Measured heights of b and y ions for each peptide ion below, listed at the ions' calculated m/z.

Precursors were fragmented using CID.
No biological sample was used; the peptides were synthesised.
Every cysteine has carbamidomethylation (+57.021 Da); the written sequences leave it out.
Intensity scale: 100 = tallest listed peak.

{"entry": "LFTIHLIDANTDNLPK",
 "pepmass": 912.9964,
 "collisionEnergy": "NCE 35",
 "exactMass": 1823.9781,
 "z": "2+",
 "msms": {"261.1598": [2, "b2"], "357.2496": [7, "y3"], "362.2074": [8, "b3"], "436.7273": [4, "y8++"], "471.2926": [18, "y4"], "475.2915": [6, "b4"], "477.2764": [5, "b8++"], "494.2407": [4, "y9++"], "586.3195": [6, "y5"], "607.3248": [7, "y11++"], "612.3504": [30, "b5"], "620.3402": [4, "b11++"], "675.8542": [49, "y12++"], "677.8537": [6, "b12++"], "687.3672": [12, "y6"], "725.4344": [65, "b6"], "732.3963": [17, "y13++"], "734.8752": [9, "b13++"], "791.4172": [25, "b14++"], "801.4101": [23, "y7"], "838.5186": [58, "b7"], "856.4543": [31, "y15++"], "872.4472": [91, "y8"], "953.5455": [49, "b8"], "987.4742": [70, "y9"], "1024.5826": [20, "b9"], "1100.5582": [100, "y10"], "1138.6255": [7, "b10"], "1213.6423": [65, "y11"], "1239.6732": [5, "b11"], "1350.7012": [51, "y12"], "1354.7002": [24, "b12"], "1463.7853": [5, "y13"], "1468.7430": [14, "b13"], "1564.8330": [7, "y14"], "1581.8271": [38, "b14"], "1678.8799": [4, "b15"]}}

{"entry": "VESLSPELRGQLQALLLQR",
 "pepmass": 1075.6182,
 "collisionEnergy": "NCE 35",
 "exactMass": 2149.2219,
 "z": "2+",
 "msms": {"303.1775": [1, "y2"], "316.1503": [1, "b3"], "416.2616": [5, "y3"], "429.2344": [1, "b4"], "506.2771": [1, "b9++"], "516.2664": [1, "b5"], "529.3456": [7, "y4"], "570.3484": [1, "y10++"], "598.8171": [1, "b11++"], "613.3192": [1, "b6"], "642.4297": [6, "y5"], "648.3989": [2, "y11++"], "655.3591": [1, "b12++"], "704.9410": [75, "y12++"], "713.4669": [10, "y6"], "719.3884": [2, "b13++"], "742.3618": [2, "b7"], "769.4623": [2, "y13++"], "811.4490": [5, "b15++"], "817.9886": [9, "y14++"], "841.5254": [11, "y7"], "855.4458": [2, "b8"], "861.5047": [8, "y15++"], "918.0467": [10, "y16++"], "924.5331": [2, "b17++"], "954.6095": [9, "y8"], "961.5627": [100, "y17++"], "988.5624": [2, "b18++"], "1011.5469": [23, "b9"], "1068.5684": [4, "b10"], "1082.6681": [6, "y9"], "1139.6896": [42, "y10"], "1196.6270": [6, "b11"], "1295.7906": [1, "y11"], "1309.7111": [5, "b12"], "1408.8746": [1, "y12"], "1437.7697": [7, "b13"], "1508.8068": [6, "b14"], "1537.9172": [1, "y13"], "1621.8907": [10, "b15"], "1634.9701": [1, "y14"], "1722.0021": [1, "y15"], "1734.9749": [9, "b16"], "1835.0862": [1, "y16"], "1848.0590": [7, "b17"], "1976.1176": [16, "b18"]}}

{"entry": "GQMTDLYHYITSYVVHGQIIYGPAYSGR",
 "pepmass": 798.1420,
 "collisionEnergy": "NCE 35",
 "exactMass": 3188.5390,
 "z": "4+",
 "msms": {"232.1404": [1, "y2"], "277.1401": [1, "y5++"], "317.1278": [1, "b3"], "319.1725": [3, "y3"], "325.6665": [25, "y6++"], "354.1772": [9, "y7++"], "418.1755": [1, "b4"], "435.7089": [10, "y8++"], "473.7080": [1, "b8++"], "482.2358": [15, "y4"], "492.2509": [4, "y9++"], "533.2025": [1, "b5"], "539.6230": [1, "y15+++"], "553.2729": [10, "y5"], "555.2397": [2, "b9++"], "611.7817": [9, "b10++"], "612.8222": [2, "y11++"], "641.3329": [1, "y12++"], "646.2865": [1, "b6"], "650.3256": [64, "y6"], "655.9770": [1, "b17+++"], "662.3055": [5, "b11++"], "694.3654": [1, "y19+++"], "705.8215": [4, "b12++"], "707.3471": [54, "y7"], "736.3578": [28, "b19+++"], "748.7198": [2, "y20+++"], "759.3966": [5, "y14++"], "787.3532": [5, "b13++"], "808.9308": [4, "y15++"], "809.3498": [4, "b7"], "836.8875": [2, "b14++"], "847.4141": [46, "b22+++"], "870.4105": [54, "y8"], "890.4625": [3, "y16++"], "933.9785": [7, "y17++"], "946.4088": [5, "b8"], "954.9511": [3, "b16++"], "958.4801": [45, "y25+++"], "983.4618": [6, "b17++"], "983.4945": [6, "y9"], "984.5023": [26, "y18++"], "986.8092": [3, "b26+++"], "1041.0443": [2, "y19++"], "1044.8464": [1, "y27+++"], "1047.4911": [32, "b18++"], "1096.5786": [3, "y10"], "1104.0331": [100, "b19++"], "1109.4720": [1, "b9"], "1122.5760": [1, "y20++"], "1160.5752": [78, "b20++"], "1222.5562": [2, "b10"], "1224.6372": [1, "y11"], "1242.1068": [21, "b21++"], "1281.6586": [3, "y12"], "1354.6625": [1, "b24++"], "1418.7175": [1, "y13"], "1573.6991": [1, "b13"], "1672.7676": [1, "b14"]}}

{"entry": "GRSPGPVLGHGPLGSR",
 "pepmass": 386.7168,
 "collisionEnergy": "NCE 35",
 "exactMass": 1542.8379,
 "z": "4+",
 "msms": {"151.0846": [1, "b3++"], "160.0899": [1, "y3++"], "175.1190": [1, "y1"], "199.6110": [1, "b4++"], "214.1299": [3, "b2"], "216.6319": [1, "y4++"], "228.1217": [8, "b5++"], "241.8014": [1, "y7+++"], "265.1583": [1, "y5++"], "276.6481": [46, "b6++"], "293.6690": [2, "y6++"], "298.5032": [12, "y9+++"], "301.1619": [2, "b3"], "319.1725": [5, "y3"], "320.1788": [1, "b10+++"], "326.1823": [65, "b7++"], "339.1859": [2, "b11+++"], "362.1985": [5, "y7++"], "363.8770": [99, "y11+++"], "371.5368": [1, "b12+++"], "382.7243": [1, "b8++"], "390.7092": [1, "y8++"], "398.2146": [1, "b4"], "409.2315": [1, "b13+++"], "411.2350": [1, "b9++"], "415.2350": [1, "y13+++"], "428.2387": [1, "b14+++"], "432.2565": [1, "y4"], "444.2457": [1, "y14+++"], "447.2512": [100, "y9++"], "455.2361": [33, "b5"], "457.2494": [1, "b15+++"], "479.7645": [1, "b10++"], "496.7854": [40, "y10++"], "508.2752": [3, "b11++"], "529.3093": [3, "y5"], "545.3118": [19, "y11++"], "552.2889": [1, "b6"], "556.8016": [1, "b12++"], "573.8226": [2, "y12++"], "586.3307": [8, "y6"], "613.3436": [1, "b13++"], "622.3489": [1, "y13++"], "651.3573": [8, "b7"], "723.3896": [1, "y7"], "780.4111": [1, "y8"], "893.4952": [1, "y9"]}}

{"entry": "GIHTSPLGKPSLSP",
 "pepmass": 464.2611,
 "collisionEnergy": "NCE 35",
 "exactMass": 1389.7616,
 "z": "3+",
 "msms": {"171.1128": [1, "b2"], "203.1026": [25, "y2"], "205.1133": [1, "b4++"], "297.1557": [19, "b6++"], "308.1717": [7, "b3"], "314.6869": [2, "y6++"], "316.1867": [1, "y3"], "343.1976": [5, "y7++"], "353.6978": [46, "b7++"], "382.2085": [4, "b8++"], "403.2187": [1, "y4"], "409.2194": [5, "b4"], "446.2560": [32, "b9++"], "448.2660": [11, "y9++"], "491.7820": [1, "y10++"], "494.7823": [1, "b10++"], "496.2514": [13, "b5"], "500.2715": [5, "y5"], "538.2984": [15, "b11++"], "542.3058": [2, "y11++"], "593.3042": [7, "b6"], "594.8404": [100, "b12++"], "628.3665": [5, "y6"], "667.3774": [33, "y13++"], "685.3879": [35, "y7"], "706.3882": [19, "b7"], "763.4097": [7, "b8"], "798.4720": [1, "y8"], "891.5047": [1, "b9"], "895.5247": [1, "y9"]}}

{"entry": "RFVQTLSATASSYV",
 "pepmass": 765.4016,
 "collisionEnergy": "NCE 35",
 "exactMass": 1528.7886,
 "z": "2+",
 "msms": {"281.1496": [11, "y2"], "304.1768": [1, "b2"], "368.1816": [3, "y3"], "403.2452": [4, "b3"], "452.2560": [1, "b8++"], "455.2137": [8, "y4"], "502.7798": [5, "b9++"], "526.2507": [8, "y5"], "531.3038": [8, "b4"], "538.2984": [12, "b10++"], "581.8144": [8, "b11++"], "625.3304": [3, "b12++"], "627.2985": [19, "y6"], "632.3515": [19, "b5"], "698.3356": [100, "y7"], "706.8621": [24, "b13++"], "745.4355": [39, "b6"], "785.3676": [12, "y8"], "832.4676": [15, "b7"], "898.4517": [3, "y9"], "903.5047": [39, "b8"], "999.4993": [4, "y10"], "1004.5524": [27, "b9"], "1075.5895": [36, "b10"], "1127.5579": [4, "y11"], "1162.6215": [17, "b11"], "1226.6263": [1, "y12"], "1249.6536": [22, "b12"], "1412.7168": [1, "b13"]}}